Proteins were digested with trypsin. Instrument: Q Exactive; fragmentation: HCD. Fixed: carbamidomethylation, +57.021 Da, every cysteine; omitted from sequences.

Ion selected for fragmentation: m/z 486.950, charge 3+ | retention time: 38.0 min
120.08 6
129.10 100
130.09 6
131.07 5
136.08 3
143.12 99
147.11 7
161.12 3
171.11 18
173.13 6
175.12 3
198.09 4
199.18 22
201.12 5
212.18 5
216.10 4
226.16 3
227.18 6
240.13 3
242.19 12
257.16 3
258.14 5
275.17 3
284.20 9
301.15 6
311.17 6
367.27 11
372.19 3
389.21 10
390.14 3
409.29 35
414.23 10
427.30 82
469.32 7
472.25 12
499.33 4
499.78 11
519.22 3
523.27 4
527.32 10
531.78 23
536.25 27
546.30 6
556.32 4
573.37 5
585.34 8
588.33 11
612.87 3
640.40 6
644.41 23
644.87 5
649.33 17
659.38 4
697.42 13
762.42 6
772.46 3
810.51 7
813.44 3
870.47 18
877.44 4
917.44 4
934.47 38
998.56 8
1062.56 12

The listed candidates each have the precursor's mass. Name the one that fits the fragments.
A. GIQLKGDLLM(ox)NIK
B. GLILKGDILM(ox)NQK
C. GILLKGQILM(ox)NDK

GLILKGDILM(ox)NQK, option B.

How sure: 0.99
Peak assignments: 147.11 [y1] | 275.17 [y2] | 389.21 [y3] | 536.25 [y4] | 649.33 [y5] | 762.42 [y6] | 877.44 [y7] | 934.47 [y8] | 1062.56 [y9] | 531.78 [y9²⁺] | 588.33 [y10²⁺] | 644.87 [y11²⁺] | 171.11 [b2] | 284.20 [b3] | 697.42 [b7] | 810.51 [b8] | 129.10 [y1-H2O] | 130.09 [y1-NH3] | 257.16 [y2-H2O] | 258.14 [y2-NH3] | 372.19 [y3-NH3] | 472.25 [y4-CH4SO] | 519.22 [y4-NH3] | 585.34 [y5-CH4SO] | 813.44 [y7-CH4SO] | 870.47 [y8-CH4SO] | 917.44 [y8-NH3] | 998.56 [y9-CH4SO] | 499.78 [y9-CH4SO²⁺] | 523.27 [y9-NH3²⁺] | 556.32 [y10-CH4SO²⁺] | 612.87 [y11-CH4SO²⁺] | 143.12 [a2] | 199.18 [internal-LI-CO] | 227.18 [internal-LI] | 242.19 [internal-LK] | 301.15 [internal-KGD] | 390.14 [internal-M(ox)NQ] | 414.23 [internal-LKGD]